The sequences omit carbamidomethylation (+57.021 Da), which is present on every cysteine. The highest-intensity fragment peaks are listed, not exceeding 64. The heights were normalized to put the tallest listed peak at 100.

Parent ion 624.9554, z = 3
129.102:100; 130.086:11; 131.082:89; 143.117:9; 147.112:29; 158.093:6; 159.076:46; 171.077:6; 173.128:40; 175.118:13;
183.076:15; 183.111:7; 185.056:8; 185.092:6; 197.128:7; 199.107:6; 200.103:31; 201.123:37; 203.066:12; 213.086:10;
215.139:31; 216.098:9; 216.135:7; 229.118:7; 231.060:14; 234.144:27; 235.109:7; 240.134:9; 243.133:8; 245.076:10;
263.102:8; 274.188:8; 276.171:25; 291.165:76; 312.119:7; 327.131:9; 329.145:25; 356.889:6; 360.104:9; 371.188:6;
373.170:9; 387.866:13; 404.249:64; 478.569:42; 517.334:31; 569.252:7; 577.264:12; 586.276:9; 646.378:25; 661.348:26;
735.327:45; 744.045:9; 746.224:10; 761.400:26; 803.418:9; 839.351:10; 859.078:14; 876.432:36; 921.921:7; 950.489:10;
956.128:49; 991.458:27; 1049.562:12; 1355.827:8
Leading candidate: SAFKADDFDDDELLGSK (99%)
PTMs: none
Molecular formula: C81H121N19O32
Precursor error: +1.0 ppm
Matched intensity: 58%
Cleavages seen: 11 of 16
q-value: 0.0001
Protein: VPS10 domain-containing protein (TRIADDRAFT_64119, B3S340)
Residues: 463-479
Annotated peaks:
* 129.102 = y1-H2O
* 131.082 = a2
* 291.165 = y3
* 404.249 = y4
* 159.076 = b2
* 735.327 = b7
* 876.432 = y8
* 215.139 = EL-CO internal
* 517.334 = y5
* 147.112 = y1
* 234.144 = y2
* 991.458 = y9
* 761.400 = y7
* 276.171 = FK internal
* 646.378 = y6
* 231.060 = DD internal
* 203.066 = DD-CO internal
* 130.086 = y1-NH3
* 245.076 = DE internal
* 360.104 = DDE internal
* 243.133 = EL internal
* 263.102 = DF internal
* 216.135 = y2-H2O
* 235.109 = DF-CO internal

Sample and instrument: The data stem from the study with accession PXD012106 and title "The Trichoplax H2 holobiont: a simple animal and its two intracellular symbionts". The sample was sourced from Trichoplax sp. H2. Sample details: material: whole animals. The sample was digested using trypsin. How were the spectra acquired? On Q Exactive, using HCD.